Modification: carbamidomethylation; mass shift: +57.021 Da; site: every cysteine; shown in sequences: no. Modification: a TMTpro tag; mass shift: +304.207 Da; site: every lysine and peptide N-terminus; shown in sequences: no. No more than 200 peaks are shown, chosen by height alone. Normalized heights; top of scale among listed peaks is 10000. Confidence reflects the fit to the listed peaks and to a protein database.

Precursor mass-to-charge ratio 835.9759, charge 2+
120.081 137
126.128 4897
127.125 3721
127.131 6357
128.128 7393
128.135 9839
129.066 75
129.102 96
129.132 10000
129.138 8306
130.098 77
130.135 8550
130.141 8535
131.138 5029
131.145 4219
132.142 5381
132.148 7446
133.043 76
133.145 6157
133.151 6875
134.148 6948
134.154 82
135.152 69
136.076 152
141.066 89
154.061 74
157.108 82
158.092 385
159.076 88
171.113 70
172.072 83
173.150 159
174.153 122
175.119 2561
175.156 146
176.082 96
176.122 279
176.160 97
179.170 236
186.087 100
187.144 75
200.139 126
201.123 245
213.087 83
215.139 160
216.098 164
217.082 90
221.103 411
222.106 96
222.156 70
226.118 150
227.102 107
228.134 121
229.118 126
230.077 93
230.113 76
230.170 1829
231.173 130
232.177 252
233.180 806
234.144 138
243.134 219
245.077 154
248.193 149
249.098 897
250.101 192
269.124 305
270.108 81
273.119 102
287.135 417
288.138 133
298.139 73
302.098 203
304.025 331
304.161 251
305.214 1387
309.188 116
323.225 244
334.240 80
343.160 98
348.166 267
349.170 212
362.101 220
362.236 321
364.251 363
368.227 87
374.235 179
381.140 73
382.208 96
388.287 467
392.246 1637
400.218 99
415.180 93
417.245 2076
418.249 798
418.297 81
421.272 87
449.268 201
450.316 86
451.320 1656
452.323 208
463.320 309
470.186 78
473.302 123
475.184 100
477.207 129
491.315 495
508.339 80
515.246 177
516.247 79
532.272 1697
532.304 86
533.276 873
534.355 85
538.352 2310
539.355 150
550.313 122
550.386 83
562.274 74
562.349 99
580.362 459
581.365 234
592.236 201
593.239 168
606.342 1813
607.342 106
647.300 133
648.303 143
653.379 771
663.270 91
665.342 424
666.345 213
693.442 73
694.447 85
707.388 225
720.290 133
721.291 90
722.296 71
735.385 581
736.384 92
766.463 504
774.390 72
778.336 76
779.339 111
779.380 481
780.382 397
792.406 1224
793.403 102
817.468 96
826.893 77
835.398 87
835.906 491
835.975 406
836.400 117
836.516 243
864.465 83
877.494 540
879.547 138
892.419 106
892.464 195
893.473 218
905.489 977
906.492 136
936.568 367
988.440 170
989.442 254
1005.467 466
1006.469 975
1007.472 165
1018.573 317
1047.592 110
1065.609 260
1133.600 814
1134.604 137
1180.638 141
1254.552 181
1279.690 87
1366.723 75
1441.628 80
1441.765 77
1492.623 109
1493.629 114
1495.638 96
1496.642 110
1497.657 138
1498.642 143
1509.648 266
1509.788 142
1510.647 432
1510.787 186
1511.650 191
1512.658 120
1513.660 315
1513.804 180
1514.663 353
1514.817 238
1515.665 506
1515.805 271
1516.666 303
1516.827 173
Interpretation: SVDEGLLDSK 99%
PTMs: only the fixed ones
Precursor error: -0.7 ppm
Fragment assignments:
126.128 reporter
127.125 reporter
127.131 reporter
128.128 reporter
128.135 reporter
129.132 reporter
129.138 reporter
130.135 reporter
130.141 reporter
131.138 reporter
131.145 reporter
132.142 reporter
132.148 reporter
133.145 reporter
133.151 reporter
134.148 reporter
134.154 reporter
135.152 reporter
302.098 internal DEG
305.214 cleaved tag
364.251 a1
392.246 b1
415.180 internal DEGL
451.320 y1
452.323 y1 isotope
463.320 a2
473.302 b2-H2O
491.315 b2
538.352 y2
539.355 y2 isotope
606.342 b3
607.342 b3 isotope
653.379 y3
707.388 a4
735.385 b4
736.384 b4 isotope
766.463 y4
774.390 b5-H2O
792.406 b5
793.403 b5 isotope
835.975 prec 2+
877.494 a6
879.547 y5
905.489 b6
906.492 b6 isotope
936.568 y6
1018.573 b7
1047.592 y7-H2O
1065.609 y7
1133.600 b8
1134.604 b8 isotope
1180.638 y8

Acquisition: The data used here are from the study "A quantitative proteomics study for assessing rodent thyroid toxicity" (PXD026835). This one is from Rattus norvegicus. Sample conditions: strain: Wistar (RjHan:WI), male; material: liver; fraction: 2. Proteins were subjected to digestion with trypsin. Tandem mass spectra were obtained on Q Exactive HF by means of HCD fragmentation.